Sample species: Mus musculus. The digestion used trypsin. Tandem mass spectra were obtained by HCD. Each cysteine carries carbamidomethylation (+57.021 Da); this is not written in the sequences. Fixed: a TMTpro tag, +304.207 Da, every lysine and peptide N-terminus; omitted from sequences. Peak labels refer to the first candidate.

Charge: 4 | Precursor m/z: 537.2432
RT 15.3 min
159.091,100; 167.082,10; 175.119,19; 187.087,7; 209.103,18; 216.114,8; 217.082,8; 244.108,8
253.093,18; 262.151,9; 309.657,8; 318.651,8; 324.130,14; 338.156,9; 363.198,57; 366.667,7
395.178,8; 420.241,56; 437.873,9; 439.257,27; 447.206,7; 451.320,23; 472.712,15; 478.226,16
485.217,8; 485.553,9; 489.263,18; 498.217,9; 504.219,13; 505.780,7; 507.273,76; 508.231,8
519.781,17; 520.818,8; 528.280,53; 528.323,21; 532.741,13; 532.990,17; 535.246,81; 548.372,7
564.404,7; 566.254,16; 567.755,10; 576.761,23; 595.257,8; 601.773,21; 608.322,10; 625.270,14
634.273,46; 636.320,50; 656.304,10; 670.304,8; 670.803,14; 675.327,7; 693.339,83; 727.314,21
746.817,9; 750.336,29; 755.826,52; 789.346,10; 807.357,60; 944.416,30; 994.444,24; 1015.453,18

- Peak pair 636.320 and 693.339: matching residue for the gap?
  Here the gap is 57.019, a match for glycine (G) with its residue mass of 57.021.

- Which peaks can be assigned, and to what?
  y1 = 175.119, y2 = 262.151, y3 = 363.198, y4 = 478.226, y5 = 535.246, y6 2+ = 318.651, y8 = 750.336, y9 = 807.357, y10 = 944.416, y10 2+ = 472.712, y11 = 1015.453, y11 2+ = 508.231, y12 2+ = 576.761, y13 2+ = 634.273, b1 = 420.241, b2 = 507.273, b3 = 636.320, b4 = 693.339, b6 = 994.444, b7 2+ = 566.254, b8 2+ = 601.773, b9 2+ = 670.304, b9 3+ = 447.206, b11 3+ = 485.217, b15 3+ = 595.257, y7-H2O 2+ = 338.156, y8-H2O 2+ = 366.667, y9-H2O = 789.346, y9-H2O 2+ = 395.178, y12-H2O 2+ = 567.755, y13-H2O 2+ = 625.270, b2-H2O = 489.263, b4-H2O = 675.327, a3 = 608.322, precursor-H2O 4+ = 532.741, precursor-NH3 4+ = 532.990, int HA = 209.103, int GW-CO = 216.114, int SE = 217.082, int GW = 244.108, int DH = 253.093, int DHA = 324.130, Imm-W = 159.091, b11 3+ 13C = 485.553

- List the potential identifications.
  DSEGWDHAHGGGTGDTSR
Assignment confidence: 0.99

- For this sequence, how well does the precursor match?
  By calculation the m/z is 537.2431, which means an error of +0.2 ppm.

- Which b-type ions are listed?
  b1, b2, b3, b4, b6, b7, b8, b9, b11 and b15.